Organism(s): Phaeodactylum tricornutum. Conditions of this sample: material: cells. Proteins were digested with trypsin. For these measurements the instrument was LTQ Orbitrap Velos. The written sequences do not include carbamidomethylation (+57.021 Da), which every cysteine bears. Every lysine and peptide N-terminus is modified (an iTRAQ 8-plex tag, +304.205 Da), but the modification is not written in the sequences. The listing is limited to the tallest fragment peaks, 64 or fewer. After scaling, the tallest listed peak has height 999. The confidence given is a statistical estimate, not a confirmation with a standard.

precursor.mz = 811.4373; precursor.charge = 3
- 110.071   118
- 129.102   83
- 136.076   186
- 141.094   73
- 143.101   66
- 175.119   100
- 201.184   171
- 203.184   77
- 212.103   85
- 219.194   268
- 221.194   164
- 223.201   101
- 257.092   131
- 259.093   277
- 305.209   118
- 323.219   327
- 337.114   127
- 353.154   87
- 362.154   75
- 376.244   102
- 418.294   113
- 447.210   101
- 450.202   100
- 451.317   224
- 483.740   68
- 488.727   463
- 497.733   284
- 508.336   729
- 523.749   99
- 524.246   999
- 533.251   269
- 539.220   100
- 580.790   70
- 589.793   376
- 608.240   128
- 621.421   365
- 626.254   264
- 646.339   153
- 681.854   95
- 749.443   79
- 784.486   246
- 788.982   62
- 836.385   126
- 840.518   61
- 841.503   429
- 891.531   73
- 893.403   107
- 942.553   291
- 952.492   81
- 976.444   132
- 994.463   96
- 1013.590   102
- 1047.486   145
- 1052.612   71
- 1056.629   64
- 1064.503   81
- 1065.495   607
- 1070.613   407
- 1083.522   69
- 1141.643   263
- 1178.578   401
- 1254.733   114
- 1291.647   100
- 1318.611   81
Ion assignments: y10 at 1065.495; b4 at 1070.613; y11 at 1178.578; b5 at 1141.643; y10-H2O at 1047.486; b6 at 1254.733; y8 at 893.403; y12 at 1291.647; b4-H2O at 1052.612
Best hit: M(+15.99)DAKALLTANEASSWIS
Match confidence: 30%
Precursor neutral mass: 2431.290 Da